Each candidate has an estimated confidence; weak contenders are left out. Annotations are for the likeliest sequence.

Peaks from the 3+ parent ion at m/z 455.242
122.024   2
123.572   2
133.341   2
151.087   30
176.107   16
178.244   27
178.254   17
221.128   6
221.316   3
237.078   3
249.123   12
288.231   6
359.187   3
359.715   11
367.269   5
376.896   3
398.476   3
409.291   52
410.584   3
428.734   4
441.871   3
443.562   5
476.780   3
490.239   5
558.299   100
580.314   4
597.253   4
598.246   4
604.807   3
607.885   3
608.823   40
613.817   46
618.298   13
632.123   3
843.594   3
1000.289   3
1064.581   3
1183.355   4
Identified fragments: 490.239 (y3 +ERW); 618.298 (y4 +Q); 359.187 (y5 2+ +V); 558.299 (y8 2+ +LRE); 608.823 (y9 2+ +T); 249.123 (b2 +FT); 580.314 (b9 2+); 428.734 (b7-H2O 2+); 221.128 (a2)
Interpretation: FTLREVQERW
Conf.: 0.99
Mods: none; Formula: C62H94N18O17; Monoisotopic mass: 1362.7044 Da; Intensity explained: 41%; Cleavages seen: 6 of 9; Protein match: Microspherule protein 1 (MCRS1, Q96EZ8)

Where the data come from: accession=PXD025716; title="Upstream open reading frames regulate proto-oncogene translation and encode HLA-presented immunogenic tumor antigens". The sample derives from Homo sapiens. Sample conditions: material: CD34-enriched hematopoietic progenitor cells from mobilized blood; clinical group: benign (no hematological malignancy); extract: HLA class I peptides (W6/32 immunoaffinity); method: nano-LC-MS/MS, Orbitrap Fusion Lumos, CID, positive. The samples were not digested with a protease. Fragmentation was carried out by CID.